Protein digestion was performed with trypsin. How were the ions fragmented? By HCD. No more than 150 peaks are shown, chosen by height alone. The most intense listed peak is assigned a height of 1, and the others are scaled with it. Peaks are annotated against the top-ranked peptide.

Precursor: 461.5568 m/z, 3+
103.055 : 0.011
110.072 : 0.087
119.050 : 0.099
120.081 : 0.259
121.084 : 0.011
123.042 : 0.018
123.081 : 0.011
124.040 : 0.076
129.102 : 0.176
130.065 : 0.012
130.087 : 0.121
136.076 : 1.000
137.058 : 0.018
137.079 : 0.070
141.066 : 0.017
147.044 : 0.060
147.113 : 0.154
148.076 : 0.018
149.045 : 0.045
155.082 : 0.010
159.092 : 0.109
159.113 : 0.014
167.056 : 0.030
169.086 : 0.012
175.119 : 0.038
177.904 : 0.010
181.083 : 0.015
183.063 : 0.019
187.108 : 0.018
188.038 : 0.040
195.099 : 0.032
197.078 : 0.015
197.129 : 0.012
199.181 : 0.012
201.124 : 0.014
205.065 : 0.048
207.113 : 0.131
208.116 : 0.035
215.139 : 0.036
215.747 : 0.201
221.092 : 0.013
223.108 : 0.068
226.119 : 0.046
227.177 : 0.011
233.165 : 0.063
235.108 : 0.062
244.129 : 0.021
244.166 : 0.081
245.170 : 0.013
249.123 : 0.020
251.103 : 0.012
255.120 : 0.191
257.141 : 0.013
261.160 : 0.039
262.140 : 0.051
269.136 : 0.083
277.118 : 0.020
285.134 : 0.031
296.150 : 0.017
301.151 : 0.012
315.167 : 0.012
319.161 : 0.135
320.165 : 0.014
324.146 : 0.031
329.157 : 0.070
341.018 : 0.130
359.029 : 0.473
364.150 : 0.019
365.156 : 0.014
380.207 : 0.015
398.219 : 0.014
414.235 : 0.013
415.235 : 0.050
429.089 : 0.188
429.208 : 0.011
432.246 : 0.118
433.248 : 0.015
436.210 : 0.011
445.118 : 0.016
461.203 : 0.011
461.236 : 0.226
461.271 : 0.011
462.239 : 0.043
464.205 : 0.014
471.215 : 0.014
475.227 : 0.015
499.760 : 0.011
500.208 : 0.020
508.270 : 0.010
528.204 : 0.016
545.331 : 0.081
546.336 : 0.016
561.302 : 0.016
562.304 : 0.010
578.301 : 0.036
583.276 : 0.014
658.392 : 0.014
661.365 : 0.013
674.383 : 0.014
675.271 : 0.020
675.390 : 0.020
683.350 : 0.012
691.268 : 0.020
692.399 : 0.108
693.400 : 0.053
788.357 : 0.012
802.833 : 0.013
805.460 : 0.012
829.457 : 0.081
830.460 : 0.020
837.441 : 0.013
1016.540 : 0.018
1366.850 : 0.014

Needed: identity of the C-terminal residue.
That is lysine (K).

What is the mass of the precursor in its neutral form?
(m/z − 1.00728) × 3 = 1381.649 Da.

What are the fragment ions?
H immonium (110.072) | F immonium (120.081) | F immonium isotope (121.084) | y1-H2O (129.102) | y1-NH3 (130.087) | Y immonium (136.076) | Y immonium isotope (137.079) | y1 (147.113) | W immonium (159.092) | internal-LL-CO (199.181) | internal-GM(ox) (205.065) | b2 (221.092) | internal-LL (227.177) | internal-FL-CO (233.165) | y2-H2O (244.129) | internal-HF-CO (257.141) | internal-FL (261.160) | y2 (262.140) | internal-HF (285.134) | internal-WH-CO (296.150) | y3-H2O (301.151) | y3 (319.161) | y3 isotope (320.165) | internal-WH (324.146) | internal-HFL (398.219) | y4-H2O (414.235) | y7^2+ (415.235) | y4 (432.246) | y4 isotope (433.248) | internal-WHF (471.215) | y8-NH3^2+ (499.760) | y8^2+ (508.270) | internal-GM(ox)WH (528.204) | y5 (545.331) | y5 isotope (546.336) | y6-H2O (674.383) | b5 (691.268) | y6 (692.399) | y6 isotope (693.400) | y7 (829.457) | y7 isotope (830.460)

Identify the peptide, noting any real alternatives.
- YGM(ox)WHFLLGDK	0.99

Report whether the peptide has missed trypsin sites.
There are none.

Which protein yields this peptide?
NADH dehydrogenase [ubiquinone] 1 alpha subcomplex subunit 10, mitochondrial (NDUFA10, O95299, Homo sapiens), residues 38 to 48.

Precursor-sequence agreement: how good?
Calculated m/z 461.5569 implies an error of -0.2 ppm.